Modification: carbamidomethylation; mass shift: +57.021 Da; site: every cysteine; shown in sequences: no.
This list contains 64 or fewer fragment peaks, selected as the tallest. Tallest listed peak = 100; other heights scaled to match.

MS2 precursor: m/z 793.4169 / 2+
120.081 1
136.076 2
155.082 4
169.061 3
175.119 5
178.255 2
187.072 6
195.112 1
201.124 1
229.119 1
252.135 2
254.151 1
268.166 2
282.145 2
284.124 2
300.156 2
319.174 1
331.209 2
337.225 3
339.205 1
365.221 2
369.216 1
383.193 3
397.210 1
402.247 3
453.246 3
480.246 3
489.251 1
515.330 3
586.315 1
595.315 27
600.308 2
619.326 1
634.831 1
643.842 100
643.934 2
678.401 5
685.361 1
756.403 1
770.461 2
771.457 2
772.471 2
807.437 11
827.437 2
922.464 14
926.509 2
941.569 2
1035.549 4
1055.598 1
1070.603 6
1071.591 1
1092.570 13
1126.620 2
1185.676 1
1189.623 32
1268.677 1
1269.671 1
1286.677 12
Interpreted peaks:
643.842 y12^2
1189.623 y11
595.315 y11^2
922.464 y8
1092.570 y10
1286.677 y12
807.437 y7
187.072 b2
678.401 y6
175.119 y1
1035.549 y9
155.082 int(PG)
480.246 int(PPGID)
402.247 y4
383.193 int(PGID)
169.061 b2-18
515.330 y5
365.221 int(GLPP)
136.076 immonium Y
268.166 int(GLP)
331.209 y3
300.156 b3
252.135 int(PPG)
282.145 b3-18
201.124 int(ID-28)
586.315 y11-18^2
397.210 b4
1269.671 y12-18 M+1
634.831 y12-18^2
195.112 int(PP)
1268.677 y12-18
229.119 int(ID)
369.216 a4
Call: EGLPPGIDEYLAGVR
Certainty: 99%
Modifications: none; Cleavages seen: 12 of 14; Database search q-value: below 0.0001

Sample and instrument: The sample originates from Moorella thermoacetica ATCC 39073. The sample: strain: ATCC 39073. The sample was digested using trypsin. Which instrument and fragmentation? Orbitrap Fusion Lumos and HCD.